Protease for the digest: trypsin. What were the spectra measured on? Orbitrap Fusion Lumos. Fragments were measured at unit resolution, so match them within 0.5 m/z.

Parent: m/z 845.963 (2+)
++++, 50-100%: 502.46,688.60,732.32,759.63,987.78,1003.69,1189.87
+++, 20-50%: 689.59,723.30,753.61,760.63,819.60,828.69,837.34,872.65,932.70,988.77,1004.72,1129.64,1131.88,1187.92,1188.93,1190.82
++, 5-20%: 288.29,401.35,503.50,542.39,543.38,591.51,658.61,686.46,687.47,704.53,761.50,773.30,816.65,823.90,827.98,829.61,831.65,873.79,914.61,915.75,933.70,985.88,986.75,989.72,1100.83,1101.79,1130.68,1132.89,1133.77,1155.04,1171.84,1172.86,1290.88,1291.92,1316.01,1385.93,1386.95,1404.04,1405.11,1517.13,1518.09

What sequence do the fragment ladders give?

The precursor, m/z 845.963 with charge state 2+, has neutral mass 1689.911 Da.

y ladder, starting at 19.018 for water plus a proton, read from the C-terminus:
y2 288.29: +269.27 = possibly L/I + R
y3 401.35: +113.06 = L/I
y4 502.46: +101.11 = T
y5 688.60: +186.14 = W
y6 759.63: +71.03 = A
y7 872.65: +113.02 = L/I
y8 987.78: +115.13 = D
y9 1100.83: +113.05 = L/I
y10 1187.92: +87.09 = S
y11 1316.01: +128.09 = K/Q
Gap between the last y ion and the whole peptide (MH+): 374.91 = a stretch that the mass alone does not identify

From the N-terminus, the b series, with one proton (1.007) as its origin:
b? 591.51: +590.50 = a stretch that the mass alone does not identify
b? 704.53: +113.02 = L/I
b? 819.60: +115.07 = D
b? 932.70: +113.10 = L/I
b? 1003.69: +70.99 = A
b? 1189.87: +186.18 = W
b? 1290.88: +101.01 = T
b? 1404.04: +113.16 = L/I
b? 1517.13: +113.09 = L/I
Last b ion to whole peptide (MH+, less water): 155.78 = R

So far the sequence reads <gap 374.91>(K/Q)SLDLAWTLLR, with masses in place of the unread parts. L is written for L/I.

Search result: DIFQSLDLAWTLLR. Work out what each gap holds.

DIF accounts for the 374.91 gap (calc. 375.179).
Calculated mass 1689.909 Da; observed 1689.911 Da.

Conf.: very high, 99%
Annotated peaks: 288.29: y2; 401.35: y3; 502.46: y4; 503.50: y4 isotope; 591.51: b5; 658.61: y11++; 686.46: b6-H2O; 688.60: y5; 689.59: y5 isotope; 704.53: b6; 732.32: y12++; 759.63: y6; 760.63: y6 isotope; 819.60: b7; 837.34: p-H2O++; 872.65: y7; 873.79: y7 isotope; 914.61: b8-H2O; 932.70: b8; 933.70: b8 isotope; 987.78: y8; 988.77: y8 isotope; 1003.69: b9; 1004.72: b9 isotope; 1100.83: y9; 1101.79: y9 isotope; 1171.84: b10-H2O; 1187.92: y10; 1189.87: b10; 1190.82: b10 isotope; 1290.88: b11; 1291.92: b11 isotope; 1316.01: y11; 1385.93: b12-H2O; 1386.95: b12-NH3; 1404.04: b12; 1405.11: b12 isotope; 1517.13: b13; 1518.09: b13 isotope